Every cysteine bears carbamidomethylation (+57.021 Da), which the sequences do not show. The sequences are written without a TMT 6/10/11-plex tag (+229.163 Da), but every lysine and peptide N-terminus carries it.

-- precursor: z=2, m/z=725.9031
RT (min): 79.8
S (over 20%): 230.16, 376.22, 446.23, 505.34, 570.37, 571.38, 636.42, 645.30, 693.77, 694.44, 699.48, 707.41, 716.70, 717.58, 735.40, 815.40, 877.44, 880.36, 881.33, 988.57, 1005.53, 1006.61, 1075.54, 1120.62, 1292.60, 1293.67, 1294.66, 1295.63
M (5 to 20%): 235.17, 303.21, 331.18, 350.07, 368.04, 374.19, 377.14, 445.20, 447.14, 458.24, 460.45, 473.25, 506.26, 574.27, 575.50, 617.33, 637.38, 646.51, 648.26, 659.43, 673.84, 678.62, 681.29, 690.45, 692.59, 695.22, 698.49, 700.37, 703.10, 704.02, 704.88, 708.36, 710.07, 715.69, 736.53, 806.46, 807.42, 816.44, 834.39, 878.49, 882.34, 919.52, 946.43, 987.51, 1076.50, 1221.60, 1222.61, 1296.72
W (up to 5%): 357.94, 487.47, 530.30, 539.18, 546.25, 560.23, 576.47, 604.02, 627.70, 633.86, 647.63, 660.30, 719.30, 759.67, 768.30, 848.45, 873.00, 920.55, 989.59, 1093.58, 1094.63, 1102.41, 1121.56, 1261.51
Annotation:
a1 303.21
b1 331.18
y1 376.22
y1 iso1 377.14
b2 446.23
b2 iso1 447.14
y2 505.34
y2 iso1 506.26
a3 546.25
b3 574.27
a4 617.33
y3 636.42
y3 iso1 637.38
b4 645.30
precursor-H2O++ 716.70
y4 735.40
y4 iso1 736.53
y5 806.46
y5 iso1 807.42
b6 815.40
b6 iso1 816.44
y6 877.44
y6 iso1 878.49
b7 946.43
y7-H2O 987.51
y7 1005.53
y7 iso1 1006.61
b8 1075.54
b8 iso1 1076.50
y8 1120.62
y8 iso1 1121.56
Sequences that fit: {"TDQAAVMEK": "almost certain"}
Mods: only the fixed ones; Molecular formula: C56[13C]8H109N13[15N]2O20S; Species: Homo sapiens; Neutral mass: 1449.792 Da; Residues the ladder does not order: none

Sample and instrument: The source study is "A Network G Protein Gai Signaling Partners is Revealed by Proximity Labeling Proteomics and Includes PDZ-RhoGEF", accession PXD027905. The sample was prepared from Homo sapiens. The study used BioID2 proximity labeling in intact cells to find proteins that selectively interact with the GTP-bound (active) form of Gαi1. Biotinylated proteins from cells expressing BioID2-tagged Gαi1 constructs, including a constitutively active mutant, were compared by TMT 10-plex quantitative proteomics. All conditions are multiplexed in one pooled, fractionated sample. Reduction with DTT, chloroacetamide alkylation, trypsin digestion, C18 desalting, TMT10plex labeling, pooled, high-pH reversed-phase fractionation into 8 fractions; nano-LC C18 50 cm, Orbitrap Fusion, multinotch SPS-MS3 quantitation. Protease for the digest: trypsin. Tandem mass spectra were obtained on Orbitrap Fusion by means of CID fragmentation. MS2 resolution: low (0.5 m/z tolerance).